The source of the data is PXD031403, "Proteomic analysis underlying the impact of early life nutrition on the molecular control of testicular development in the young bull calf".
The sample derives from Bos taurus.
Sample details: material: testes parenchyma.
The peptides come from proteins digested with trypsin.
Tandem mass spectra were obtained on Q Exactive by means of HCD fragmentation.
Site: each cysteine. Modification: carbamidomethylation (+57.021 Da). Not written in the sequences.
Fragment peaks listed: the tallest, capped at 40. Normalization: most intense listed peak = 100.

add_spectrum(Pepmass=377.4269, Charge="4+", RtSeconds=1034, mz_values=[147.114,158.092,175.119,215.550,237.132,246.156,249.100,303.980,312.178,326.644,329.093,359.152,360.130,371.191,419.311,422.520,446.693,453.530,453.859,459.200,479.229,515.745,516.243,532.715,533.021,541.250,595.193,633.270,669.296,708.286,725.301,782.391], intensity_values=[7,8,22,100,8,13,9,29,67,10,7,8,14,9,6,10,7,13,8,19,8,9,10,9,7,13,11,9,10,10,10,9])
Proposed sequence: IQGCEHLQNDHR - 99%
Error: -0.6 ppm | Intensity explained: 44% | Bonds covered: 7 of 11 | Protein's organism: Bos taurus | Observed mass: 1505.678 Da | Residues whose order the peaks leave open: I1-Q2, G3-C4, E5-H6, N9-D10
Ions assigned:
  158.092 y1-NH3
  175.119 y1
  312.178 y2
  326.644 y5-NH3 2+
  422.520 y10 3+
  459.200 b4
  515.745 y8-H2O 2+
  516.243 y8-NH3 2+
  541.250 y4
  633.270 y10 2+
  669.296 y5
  708.286 b6-NH3
  725.301 b6
  782.391 y6